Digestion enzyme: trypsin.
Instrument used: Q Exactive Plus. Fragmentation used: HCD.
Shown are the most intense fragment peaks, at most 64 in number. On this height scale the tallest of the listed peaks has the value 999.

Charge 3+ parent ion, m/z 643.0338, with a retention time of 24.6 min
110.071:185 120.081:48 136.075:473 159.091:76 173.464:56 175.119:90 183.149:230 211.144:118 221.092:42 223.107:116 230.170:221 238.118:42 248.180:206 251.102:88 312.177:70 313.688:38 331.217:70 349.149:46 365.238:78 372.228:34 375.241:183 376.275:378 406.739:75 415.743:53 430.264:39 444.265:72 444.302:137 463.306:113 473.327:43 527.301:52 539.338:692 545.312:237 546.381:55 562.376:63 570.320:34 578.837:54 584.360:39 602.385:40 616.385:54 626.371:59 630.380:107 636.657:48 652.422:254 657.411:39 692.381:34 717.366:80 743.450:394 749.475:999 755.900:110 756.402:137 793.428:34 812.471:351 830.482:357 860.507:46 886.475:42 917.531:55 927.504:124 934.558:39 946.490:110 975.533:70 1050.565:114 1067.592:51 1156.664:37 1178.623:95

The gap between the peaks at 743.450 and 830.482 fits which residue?
Peak-to-peak difference 87.032; matches serine (S), residue mass 87.032.

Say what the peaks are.
imm(Y) (136.075), internal PL-CO (183.149), internal PL (211.144), internal YG (221.092), internal SY-CO (223.107), whole tag (230.170), internal SY (251.102), internal YGQ (349.149), y(4)++ (375.241), y(1) (376.275), b(2) (444.265), b(3)-H2O (527.301), y(2) (539.338), b(3) (545.312), b(4)-H2O (626.371), y(3) (652.422), b(5) (743.450), y(4) (749.475), b(6)-H2O (812.471), b(6) (830.482), y(5)-NH3 (860.507), y(6)-NH3 (917.531), y(6) (934.558), b(7)-H2O (975.533), b(8) (1050.565), b(9) (1178.623)

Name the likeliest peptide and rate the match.
(tmt)-DVTVVSYGQPLYK(tmt) [secure, 99%]

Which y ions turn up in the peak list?
y1, y2, y3, y4 and y6.

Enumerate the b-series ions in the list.
b2, b3, b5, b6, b8 and b9.

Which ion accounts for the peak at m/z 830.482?
m/z 830.482, ion b(6), the first 6 residues (DVTVVS), charge 1+.

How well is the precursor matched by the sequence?
Error in ppm: -3.8 (calculated m/z 643.0362).